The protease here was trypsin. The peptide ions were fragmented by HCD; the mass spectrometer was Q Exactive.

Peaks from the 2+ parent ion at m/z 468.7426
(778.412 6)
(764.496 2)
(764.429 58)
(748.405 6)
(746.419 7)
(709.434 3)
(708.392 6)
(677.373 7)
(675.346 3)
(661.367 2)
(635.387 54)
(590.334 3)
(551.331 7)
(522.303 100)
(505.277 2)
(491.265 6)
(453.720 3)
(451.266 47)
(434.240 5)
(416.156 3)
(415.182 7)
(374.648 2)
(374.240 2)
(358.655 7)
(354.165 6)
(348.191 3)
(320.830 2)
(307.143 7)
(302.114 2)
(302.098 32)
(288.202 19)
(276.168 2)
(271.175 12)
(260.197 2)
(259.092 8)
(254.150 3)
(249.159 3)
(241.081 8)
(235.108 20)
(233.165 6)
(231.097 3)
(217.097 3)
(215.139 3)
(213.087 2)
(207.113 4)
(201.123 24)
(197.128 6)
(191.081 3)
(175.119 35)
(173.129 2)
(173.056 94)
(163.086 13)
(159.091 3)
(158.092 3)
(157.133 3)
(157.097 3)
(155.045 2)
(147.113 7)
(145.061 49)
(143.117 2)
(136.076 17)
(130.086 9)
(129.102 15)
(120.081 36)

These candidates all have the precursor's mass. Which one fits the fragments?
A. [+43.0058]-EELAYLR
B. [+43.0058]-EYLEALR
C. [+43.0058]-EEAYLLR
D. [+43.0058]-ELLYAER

A fits best. Matched b and y ions by option: 9 for A, 4 for B, 6 for C and 3 for D.

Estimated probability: 90%
Peak identities:
136.076  imm(Y)
145.061  a1
158.092  y1-NH3
173.056  b1
175.119  y1
207.113  int(AY-CO)
235.108  int(AY)
271.175  y2-NH3
288.202  y2
302.098  b2
348.191  int(LAY)
415.182  b3
434.240  y3-NH3
451.266  y3
505.277  y4-NH3
522.303  y4
635.387  y5
746.419  y6-H2O
764.429  y6